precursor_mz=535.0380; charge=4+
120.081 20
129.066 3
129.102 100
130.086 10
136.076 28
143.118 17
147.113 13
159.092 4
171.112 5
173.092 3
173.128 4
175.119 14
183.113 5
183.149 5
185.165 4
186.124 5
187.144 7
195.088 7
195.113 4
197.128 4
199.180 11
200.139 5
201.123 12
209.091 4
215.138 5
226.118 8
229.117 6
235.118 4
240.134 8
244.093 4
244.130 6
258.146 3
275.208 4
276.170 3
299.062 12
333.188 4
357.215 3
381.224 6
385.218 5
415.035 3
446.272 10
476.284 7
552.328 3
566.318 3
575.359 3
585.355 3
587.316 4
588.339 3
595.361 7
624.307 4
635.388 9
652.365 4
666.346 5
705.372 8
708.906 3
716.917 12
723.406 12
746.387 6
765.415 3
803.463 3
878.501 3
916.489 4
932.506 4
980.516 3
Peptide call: IIDKM[+15.9949]EAAGLVEKVENPHK (90%)
Molecular formula: C93H157N25O30S; Calculated monoisotopic mass: 2136.1249 Da; Mass error: -0.9 ppm; Matched intensity: 31%; Bonds covered: 4 of 18; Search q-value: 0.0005; Precursor neutral mass: 2136.123 Da; Residues the ladder does not order: I1-V11, E12-V14, E15-N16, P17-H18
Assigned peaks: y1 = 147.113, y3 = 381.224, y5 = 624.307, y8 = 980.516, y1-H2O = 129.102, y1-NH3 = 130.086, y6-H2O = 705.372, a2 = 199.180

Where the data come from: Protein cleavage by trypsin. The fragmentation method was HCD, and the measurements were made on Q Exactive.